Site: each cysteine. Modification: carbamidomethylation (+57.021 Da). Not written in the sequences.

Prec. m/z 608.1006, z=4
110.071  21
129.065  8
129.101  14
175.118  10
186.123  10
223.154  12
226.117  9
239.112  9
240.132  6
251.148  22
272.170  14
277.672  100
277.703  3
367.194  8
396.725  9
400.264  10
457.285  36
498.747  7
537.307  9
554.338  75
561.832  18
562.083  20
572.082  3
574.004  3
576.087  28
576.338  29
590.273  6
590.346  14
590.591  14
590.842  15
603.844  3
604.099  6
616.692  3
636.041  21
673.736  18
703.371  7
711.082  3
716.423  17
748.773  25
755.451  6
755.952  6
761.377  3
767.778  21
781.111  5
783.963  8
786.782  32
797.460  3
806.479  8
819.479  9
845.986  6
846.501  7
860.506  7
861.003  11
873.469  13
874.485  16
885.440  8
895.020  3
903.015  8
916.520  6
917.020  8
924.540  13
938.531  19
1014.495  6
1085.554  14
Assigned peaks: 175.12 = y1; 272.17 = y2; 400.26 = y3; 457.29 = y4; 554.34 = y5; 277.67 = y5++; 396.73 = y7++; 636.04 = y16+++; 673.74 = y17+++; 716.42 = y18+++; 748.77 = y19+++; 561.83 = y19++++; 767.78 = y20+++; 576.09 = y20++++; 786.78 = y21+++; 590.35 = y21++++; 129.07 = b2; 819.48 = b15++; 938.53 = b17++; 537.31 = y5-NH3; 861.00 = b16-H2O++; 603.84 = precursor-NH3++++; 186.12 = internal GK; 223.15 = internal LH-CO; 226.12 = internal PQ; 239.11 = internal TH; 251.15 = internal LH; 110.07 = imm(H); 562.08 = y19++++ M+1; 576.34 = y20++++ M+1; 590.59 = y21++++ M+1; 590.84 = y21++++ M+2; 604.10 = precursor-NH3++++ M+1
Rank 1: AGGPQLHLVIRRPLETHPGKPR, confident
Mods: none; Error: -8.0 ppm; Cleavages seen: 12 of 21; Protein match: PDZ domain-containing protein MAGIX (MAGIX, Q9H6Y5); Position in protein: 196-217; Observed mass: 2428.373 Da; Order taken from the database: H7-E15, T16-H17

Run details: The material is from Homo sapiens. Peptides were produced with trypsin as the protease. Frag. method: HCD.